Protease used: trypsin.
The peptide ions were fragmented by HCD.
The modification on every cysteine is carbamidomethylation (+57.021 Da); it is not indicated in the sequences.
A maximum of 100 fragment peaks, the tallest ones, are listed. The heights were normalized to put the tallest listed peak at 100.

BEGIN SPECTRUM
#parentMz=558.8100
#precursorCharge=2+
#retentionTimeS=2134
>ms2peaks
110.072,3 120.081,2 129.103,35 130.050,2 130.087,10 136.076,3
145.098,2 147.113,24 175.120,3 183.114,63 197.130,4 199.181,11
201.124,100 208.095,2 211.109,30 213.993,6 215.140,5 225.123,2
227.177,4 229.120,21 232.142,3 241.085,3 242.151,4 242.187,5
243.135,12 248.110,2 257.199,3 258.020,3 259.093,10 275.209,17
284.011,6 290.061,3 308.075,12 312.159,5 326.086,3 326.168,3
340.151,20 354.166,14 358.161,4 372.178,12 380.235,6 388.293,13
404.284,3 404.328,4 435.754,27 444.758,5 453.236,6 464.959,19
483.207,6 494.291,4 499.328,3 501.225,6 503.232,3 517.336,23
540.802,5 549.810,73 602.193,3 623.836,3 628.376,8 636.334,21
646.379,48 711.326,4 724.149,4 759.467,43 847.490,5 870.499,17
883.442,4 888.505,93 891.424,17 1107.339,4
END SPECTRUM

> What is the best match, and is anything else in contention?
EVELEELKK
Confidence: 99%

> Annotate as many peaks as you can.
201.124: a2; 888.505: y7; 549.810: prec-H2O(2+); 646.379: y5; 759.467: y6; 129.103: y1-H2O; 211.109: b2-H2O; 435.754: y7-H2O(2+); 147.113: y1; 517.336: y4; 229.120: b2; 340.151: b3-H2O; 275.209: y2; 870.499: y7-H2O; 354.166: internal-ELE-H2O; 388.293: y3; 372.178: internal-ELE; 243.135: internal-EL; 130.087: y1-NH3; 259.093: internal-EE; 453.236: b4-H2O; 380.235: y6(2+); 242.187: internal-LK; 444.758: y7(2+); 215.140: internal-EL-CO; 358.161: b3; 494.291: y8(2+); 711.326: b6-H2O; 499.328: y4-H2O; 257.199: y2-H2O; 241.085: internal-EE-H2O; 225.123: internal-EL-H2O

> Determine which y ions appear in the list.
y1, y2, y3, y4, y5, y6, y7 and y8.

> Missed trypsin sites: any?
n = 1; after K8.

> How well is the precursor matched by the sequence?
The deviation from the calculated m/z of 558.8110 is -1.8 ppm.

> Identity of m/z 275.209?
Assignment for m/z 275.209: y2, i.e. the last 2 residues (KK), charge 1+.